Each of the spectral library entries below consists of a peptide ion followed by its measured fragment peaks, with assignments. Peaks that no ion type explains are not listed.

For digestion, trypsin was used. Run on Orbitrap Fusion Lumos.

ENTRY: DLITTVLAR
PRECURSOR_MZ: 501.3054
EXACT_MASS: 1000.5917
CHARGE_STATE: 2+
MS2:
157.1332=0.05 (internal LA-CO)
175.1189=0.20 (y(1))
185.1292=0.04 (internal LA)
187.1444=0.06 (internal IT-CO)
197.1285=0.07 (internal IT-H2O)
201.1236=0.65 (a(2))
215.1390=0.07 (internal IT)
229.1185=0.41 (b(2))
246.1558=0.04 (y(2))
342.2033=0.05 (b(3))
359.2404=0.05 (y(3))
435.2723=0.04 (y(8)-NH3++)
443.2501=0.04 (b(4))
458.3075=0.09 (y(4))
559.3580=0.26 (y(5))
660.4057=1.00 (y(6))
755.4767=0.06 (y(7)-H2O)
773.4895=0.41 (y(7))
$$$$
Certainty: 99%